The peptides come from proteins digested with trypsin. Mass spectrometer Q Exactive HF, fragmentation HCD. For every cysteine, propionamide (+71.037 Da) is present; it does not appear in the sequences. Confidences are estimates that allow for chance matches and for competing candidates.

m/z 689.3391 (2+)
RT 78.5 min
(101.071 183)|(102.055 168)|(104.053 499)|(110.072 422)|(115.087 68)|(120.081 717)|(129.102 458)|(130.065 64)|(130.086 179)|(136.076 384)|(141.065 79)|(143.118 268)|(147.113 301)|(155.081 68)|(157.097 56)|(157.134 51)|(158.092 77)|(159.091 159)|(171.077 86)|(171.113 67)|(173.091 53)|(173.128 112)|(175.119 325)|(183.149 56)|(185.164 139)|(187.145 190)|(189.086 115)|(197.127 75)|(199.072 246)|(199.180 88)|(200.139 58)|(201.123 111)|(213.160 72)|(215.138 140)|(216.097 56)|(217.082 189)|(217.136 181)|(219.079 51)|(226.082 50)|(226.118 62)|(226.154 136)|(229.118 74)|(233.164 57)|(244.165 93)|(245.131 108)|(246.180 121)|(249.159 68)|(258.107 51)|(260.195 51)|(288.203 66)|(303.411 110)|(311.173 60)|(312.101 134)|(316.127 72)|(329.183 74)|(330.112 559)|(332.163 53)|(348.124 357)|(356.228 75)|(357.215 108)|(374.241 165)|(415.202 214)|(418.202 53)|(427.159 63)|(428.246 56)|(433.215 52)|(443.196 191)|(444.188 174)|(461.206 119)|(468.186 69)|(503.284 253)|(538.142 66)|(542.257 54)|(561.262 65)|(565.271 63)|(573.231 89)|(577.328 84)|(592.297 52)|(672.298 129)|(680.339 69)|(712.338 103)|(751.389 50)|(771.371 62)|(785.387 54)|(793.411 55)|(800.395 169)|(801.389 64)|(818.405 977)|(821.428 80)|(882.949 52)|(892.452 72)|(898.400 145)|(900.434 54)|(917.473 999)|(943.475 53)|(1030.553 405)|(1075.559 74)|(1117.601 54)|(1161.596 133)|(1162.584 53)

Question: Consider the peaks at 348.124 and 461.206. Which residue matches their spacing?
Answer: The match is leucine or isoleucine (L/I): gap 113.082, residue mass 113.084.

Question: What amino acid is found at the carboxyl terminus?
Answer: K, lysine.

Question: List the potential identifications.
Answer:
1. ESMLVEWEQVK, 99%

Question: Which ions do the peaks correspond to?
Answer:
| m/z | ion |
|---|---|
| 101.071 | immonium Q |
| 102.055 | a1+ |
| 104.053 | immonium M |
| 129.102 | y1-H2O+ |
| 130.086 | y1-NH3+ |
| 147.113 | y1+ |
| 159.091 | immonium W |
| 185.164 | internal-LV-CO |
| 189.086 | a2+ |
| 199.072 | b2-H2O+ |
| 201.123 | internal-VE-CO |
| 213.160 | internal-LV |
| 217.082 | b2+ |
| 217.136 | internal-ML-CO |
| 219.079 | internal-SM |
| 229.118 | internal-VE |
| 245.131 | internal-ML |
| 246.180 | y2+ |
| 258.107 | internal-EQ |
| 316.127 | internal-EW |
| 330.112 | b3-H2O+ |
| 332.163 | internal-SML |
| 348.124 | b3+ |
| 356.228 | y3-H2O+ |
| 357.215 | y3-NH3+ |
| 374.241 | y3+ |
| 443.196 | b4-H2O+ |
| 444.188 | internal-WEQ |
| 461.206 | b4+ |
| 503.284 | y4+ |
| 542.257 | b5-H2O+ |
| 573.231 | internal-EWEQ |
| 680.339 | p-H2O++ |
| 800.395 | y6-H2O+ |
| 818.405 | y6+ |
| 917.473 | y7+ |
| 1030.553 | y8+ |
| 1161.596 | y9+ |

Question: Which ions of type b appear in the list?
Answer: b2, b3 and b4.

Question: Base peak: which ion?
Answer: The ion at m/z 917.473 is y7+, corresponding to the last 7 residues (VEWEQVK), charge 1+.

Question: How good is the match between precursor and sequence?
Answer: Theory gives m/z 689.3396; the error is then -0.7 ppm.

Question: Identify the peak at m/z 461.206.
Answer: The peak at m/z 461.206 belongs to b4+, i.e. the first 4 residues (ESML), charge 1+.